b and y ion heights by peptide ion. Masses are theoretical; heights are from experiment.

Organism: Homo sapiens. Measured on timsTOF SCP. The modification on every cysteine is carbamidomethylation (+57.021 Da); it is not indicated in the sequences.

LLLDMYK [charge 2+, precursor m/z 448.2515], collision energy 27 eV
310.176	366	y2
441.217	732	y3
455.286	258	b4
556.244	723	y4
669.328	999	y5
782.412	297	y6

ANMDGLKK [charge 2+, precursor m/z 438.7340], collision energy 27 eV
275.208	936	y2
388.292	972	y3
432.155	944	b4
445.313	663	y4
489.176	672	b5
560.340	618	y5
691.381	726	y6
805.424	999	y7

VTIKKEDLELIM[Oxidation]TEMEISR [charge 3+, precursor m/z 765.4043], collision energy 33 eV
506.726	660	y8(2+)
563.268	721	y9(2+)
570.397	604	b5
585.342	999	b10(2+)
619.810	752	y10(2+)
635.318	826	y5
641.884	820	b11(2+)
684.331	796	y11(2+)
715.402	617	b12(2+)
764.361	160	y6
765.926	679	b13(2+)
862.908	579	y14(2+)
865.408	598	y7
960.489	395	b16(2+)
1012.444	666	y8
1047.545	579	y17(2+)
1169.678	672	b10

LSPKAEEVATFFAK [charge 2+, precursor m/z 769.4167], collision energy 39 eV
365.218	999	y3
426.271	393	b4
497.308	427	b5
512.287	380	y4
613.334	448	y5
626.351	393	b6
684.372	423	y6
755.393	406	b7
783.440	423	y7
854.462	324	b8
912.483	316	y8
925.499	470	b9
1026.547	213	b10
1041.525	286	y9
1112.562	470	y10
1240.657	175	y11
1337.710	341	y12

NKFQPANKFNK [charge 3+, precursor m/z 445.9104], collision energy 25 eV
243.145	500	b2
261.156	435	y2
308.166	176	b5(2+)
390.214	529	b3
408.224	999	y3
409.730	723	y7(2+)
464.754	576	b8(2+)
518.272	758	b4
536.319	546	y4
538.288	799	b9(2+)
547.293	452	y9(2+)
611.341	676	y10(2+)
615.325	118	b5
650.362	605	y5
721.399	464	y6
800.405	435	b7
818.452	635	y7
946.510	400	y8

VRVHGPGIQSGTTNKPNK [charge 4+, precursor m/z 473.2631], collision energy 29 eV
256.177	578	b2
275.166	632	b5(2+)
351.201	664	y6(2+)
352.204	999	b7(2+)
355.245	162	b3
358.208	799	y3
408.746	999	b8(2+)
472.775	551	b9(2+)
486.303	351	y4
492.304	707	b4
516.291	459	b10(2+)
537.781	394	y10(2+)
549.326	972	b5
594.323	735	y11(2+)
595.325	502	b12(2+)
600.346	567	y5
646.378	49	b6
701.394	464	y6
703.400	686	b7
802.442	410	y7
816.484	324	b8
859.463	481	y8
946.495	308	y9
1074.554	216	y10

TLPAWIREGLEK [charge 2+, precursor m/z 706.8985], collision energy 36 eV
389.239	921	y3
446.261	999	y4
569.308	485	b5
682.392	659	b6
731.405	873	y6
844.489	718	y7
1030.568	611	y8
1101.605	475	y9
1198.658	223	y10

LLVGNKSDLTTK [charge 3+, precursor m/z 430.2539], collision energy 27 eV
227.175	664	b2
248.160	461	y2
349.208	425	y3
396.727	443	y7(2+)
414.235	95	b8(2+)
453.748	457	y8(2+)
462.292	999	y4
482.259	556	y9(2+)
531.793	434	y10(2+)
577.319	560	y5
588.335	439	y11(2+)
664.351	398	y6
792.446	240	y7

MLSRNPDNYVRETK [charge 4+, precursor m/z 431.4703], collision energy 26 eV
248.160	999	y2
398.222	548	y6(2+)
455.243	644	y7(2+)
488.265	592	b4
533.304	326	y4
561.283	747	y9(2+)
602.308	777	b5
632.373	318	y5
673.835	703	b11(2+)
739.871	644	y12(2+)
795.436	836	y6
909.479	577	y7

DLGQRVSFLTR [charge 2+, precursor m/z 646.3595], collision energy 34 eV
276.167	725	y2
389.251	950	y3
536.319	558	y4
570.299	696	b5
623.351	999	y5
669.368	470	b6
722.420	920	y6
756.400	598	b7
878.521	382	y7
903.468	255	b8
1016.552	725	b9
1117.600	735	b10

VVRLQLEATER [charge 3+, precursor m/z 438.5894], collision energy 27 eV
355.240	81	b6(2+)
405.209	503	y3
476.246	390	y4
558.312	999	y9(2+)
596.388	162	b5
605.289	341	y5
718.373	747	y6

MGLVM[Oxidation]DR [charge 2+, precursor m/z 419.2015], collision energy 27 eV
290.146	170	y2
302.153	302	b3
437.181	624	y3
536.250	999	y4
649.334	312	y5
706.355	624	y6